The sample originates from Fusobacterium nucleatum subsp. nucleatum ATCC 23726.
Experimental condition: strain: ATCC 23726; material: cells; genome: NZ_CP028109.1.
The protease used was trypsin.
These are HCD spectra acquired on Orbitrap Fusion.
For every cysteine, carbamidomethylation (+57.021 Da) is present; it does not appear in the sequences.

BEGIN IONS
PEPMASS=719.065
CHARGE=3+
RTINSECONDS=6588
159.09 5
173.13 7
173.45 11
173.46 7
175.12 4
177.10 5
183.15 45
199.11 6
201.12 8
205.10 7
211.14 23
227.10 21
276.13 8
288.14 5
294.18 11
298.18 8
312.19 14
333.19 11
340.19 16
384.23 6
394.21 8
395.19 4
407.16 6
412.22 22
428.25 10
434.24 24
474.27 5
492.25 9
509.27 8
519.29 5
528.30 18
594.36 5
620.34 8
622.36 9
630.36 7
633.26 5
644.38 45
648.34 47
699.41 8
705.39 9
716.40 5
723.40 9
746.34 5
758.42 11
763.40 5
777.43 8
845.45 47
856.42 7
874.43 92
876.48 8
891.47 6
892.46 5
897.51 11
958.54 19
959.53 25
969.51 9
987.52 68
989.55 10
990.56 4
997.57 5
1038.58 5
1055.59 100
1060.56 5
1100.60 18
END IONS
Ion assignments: 159.09 imm(W) | 173.13 int(LS-CO) | 183.15 int(IP-CO) | 199.11 int(PE-CO) | 201.12 int(LS) | 211.14 int(IP) | 227.10 int(PE) | 288.14 int(TW) | 294.18 int(PIT-H2O) | 298.18 int(PLS) | 312.19 int(PIT) | 333.19 y2+ | 340.19 int(PEI) | 407.16 int(AN[+0.9840]GY) | 412.22 int(PLSN) | 428.25 b4+ | 434.24 y3+ | 509.27 int(PLSNP) | 519.29 y9-H2O++ | 528.30 y9++ | 620.34 a6+ | 622.36 int(PLSNPI) | 644.38 y5+ | 648.34 b6+ | 758.42 y6+ | 845.45 y7+ | 856.42 b8-H2O+ | 874.43 b8+ | 958.54 y8+ | 959.53 a9+ | 969.51 b9-H2O+ | 987.52 b9+ | 1055.59 y9+ | 1100.60 b10+
Candidates:
1) KLAN[+0.9840]GYPEIIPLSNPITWK - highly likely, 95%
Modifications: deamidation on N4 | Chemical formula: C102H159N23O28 | Share of listed intensity explained: 80% | Taxon: Fusobacterium nucleatum | Observed mass: 2154.173 Da